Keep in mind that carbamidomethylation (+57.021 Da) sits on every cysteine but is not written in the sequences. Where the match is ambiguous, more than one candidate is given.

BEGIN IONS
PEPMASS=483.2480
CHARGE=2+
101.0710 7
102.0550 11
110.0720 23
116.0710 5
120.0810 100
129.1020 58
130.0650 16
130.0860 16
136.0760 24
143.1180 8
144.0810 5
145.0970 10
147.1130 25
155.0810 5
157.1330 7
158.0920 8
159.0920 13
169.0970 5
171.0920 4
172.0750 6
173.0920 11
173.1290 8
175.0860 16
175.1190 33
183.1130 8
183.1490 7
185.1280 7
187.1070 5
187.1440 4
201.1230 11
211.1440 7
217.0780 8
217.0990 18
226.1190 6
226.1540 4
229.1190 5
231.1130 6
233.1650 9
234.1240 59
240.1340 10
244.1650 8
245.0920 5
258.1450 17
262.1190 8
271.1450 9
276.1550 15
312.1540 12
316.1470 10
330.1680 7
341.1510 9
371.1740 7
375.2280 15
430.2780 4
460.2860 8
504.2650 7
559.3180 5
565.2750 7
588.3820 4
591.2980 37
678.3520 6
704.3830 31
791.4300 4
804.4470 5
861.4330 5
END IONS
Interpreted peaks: 147.1130 [y1 +K]; 276.1550 [y2 +E]; 375.2280 [y3 +V]; 504.2650 [y4 +E]; 591.2980 [y5 +S]; 704.3830 [y6 +L]; 262.1190 [b2 +NF]; 129.1020 [y1-H2O]; 130.0860 [y1-NH3]; 258.1450 [y2-H2O]; 245.0920 [b2-NH3]; 234.1240 [a2]; 312.1540 [internal LSE-H2O]; 330.1680 [internal LSE]; 102.0550 [immonium E]; 120.0810 [immonium F]
Top candidate: NFLSEVEK
Estimated probability: 0.99
Molecular formula: C43H68N10O15
Theoretical neutral mass: 964.4866 Da
Matched intensity: 50%
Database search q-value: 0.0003
Protein match: Nuclear envelope protein (NCU06776, Q1K8Z4)
Protein's organism: Neurospora crassa
Order not shown by the fragments: N1-F2

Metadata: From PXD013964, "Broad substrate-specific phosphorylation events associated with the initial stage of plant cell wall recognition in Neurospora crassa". Species of origin: Neurospora crassa. Conditions of this sample: strain: FGSC 2489; genotype: wild type; medium: Vogel's salts, pre-grown on 2% sucrose; treatment: glucomannodextrins; dose: 2 mM; time: 2 minute. Proteins were proteolysed with trypsin. Source instrument: Q Exactive.